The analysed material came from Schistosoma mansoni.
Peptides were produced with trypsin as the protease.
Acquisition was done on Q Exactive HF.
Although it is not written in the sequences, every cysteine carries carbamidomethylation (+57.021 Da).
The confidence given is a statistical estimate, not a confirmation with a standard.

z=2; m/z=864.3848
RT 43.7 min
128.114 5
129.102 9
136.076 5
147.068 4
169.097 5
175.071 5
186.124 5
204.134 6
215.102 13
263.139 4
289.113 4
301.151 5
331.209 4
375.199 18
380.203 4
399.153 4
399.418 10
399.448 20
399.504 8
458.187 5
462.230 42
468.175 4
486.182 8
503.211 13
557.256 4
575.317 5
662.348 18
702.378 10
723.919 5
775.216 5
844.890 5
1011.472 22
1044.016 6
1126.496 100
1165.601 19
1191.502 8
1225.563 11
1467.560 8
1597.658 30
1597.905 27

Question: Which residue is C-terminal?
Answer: Lysine (K)

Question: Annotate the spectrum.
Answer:
* 204.13 = y2
* 375.20 = y4
* 462.23 = y5
* 575.32 = y6
* 662.35 = y7
* 1011.47 = y10
* 1126.50 = y11
* 1225.56 = y12
* 215.10 = b2
* 503.21 = b5
* 129.10 = y1-H2O
* 186.12 = y2-H2O
* 301.15 = y3-NH3
* 486.18 = b5-NH3
* 175.07 = internal SS
* 289.11 = internal SSN

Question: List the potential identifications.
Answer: VDSSNVDFSDSISGNGK (0.99)

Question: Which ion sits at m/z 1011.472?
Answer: At m/z 1011.472: y10, corresponding to the last 10 residues (FSDSISGNGK), charge 1+.

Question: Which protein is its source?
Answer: Putative dynactin subunit (A0A3Q0KGS9), residues 65 to 81; number of other genes with the same peptide: 1.

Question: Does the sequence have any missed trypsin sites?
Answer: There are none.

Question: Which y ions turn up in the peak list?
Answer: y2, y4, y5, y6, y7, y10, y11 and y12.